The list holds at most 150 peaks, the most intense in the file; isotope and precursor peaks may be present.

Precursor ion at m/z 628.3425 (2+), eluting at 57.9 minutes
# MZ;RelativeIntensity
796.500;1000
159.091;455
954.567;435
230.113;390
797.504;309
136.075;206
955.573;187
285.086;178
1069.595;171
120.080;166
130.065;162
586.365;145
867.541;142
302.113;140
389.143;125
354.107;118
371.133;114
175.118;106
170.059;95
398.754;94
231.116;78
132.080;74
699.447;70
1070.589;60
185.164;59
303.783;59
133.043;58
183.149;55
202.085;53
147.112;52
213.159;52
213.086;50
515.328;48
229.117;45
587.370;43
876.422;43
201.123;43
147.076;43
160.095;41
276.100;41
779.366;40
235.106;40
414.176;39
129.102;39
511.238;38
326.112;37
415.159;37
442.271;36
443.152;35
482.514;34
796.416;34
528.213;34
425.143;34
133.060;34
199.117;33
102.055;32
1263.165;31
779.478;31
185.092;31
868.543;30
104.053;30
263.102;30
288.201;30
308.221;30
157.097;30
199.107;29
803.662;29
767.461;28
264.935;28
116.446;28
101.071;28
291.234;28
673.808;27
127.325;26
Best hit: WDSAPIANIIR (confidence 0.99)
Chemical formula: C57H90N16O16
Cleavages seen: 9 of 10
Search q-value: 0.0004
Neutral mass: 1254.670 Da
Order not shown by the fragments: N8-I9
Peak identities: 175.118 [y1], 288.201 [y2], 515.328 [y4], 586.365 [y5], 699.447 [y6], 796.500 [y7], 398.754 [y7 2+], 867.541 [y8], 954.567 [y9], 1069.595 [y10], 302.113 [b2], 389.143 [b3], 779.478 [y7-NH3], 371.133 [b3-H2O], 159.091 [imm(W)], 160.095 [imm(W) iso1], 587.370 [y5 iso1], 797.504 [y7 iso1], 868.543 [y8 iso1], 955.573 [y9 iso1]

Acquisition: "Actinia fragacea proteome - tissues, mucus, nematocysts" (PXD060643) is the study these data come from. The analysed material came from Actinia fragacea. The sample: extract: SDT buffer protein extract, trypsin digest. Proteolysis: trypsin. Peptides were fragmented with HCD and the spectra were recorded on Q Exactive HF.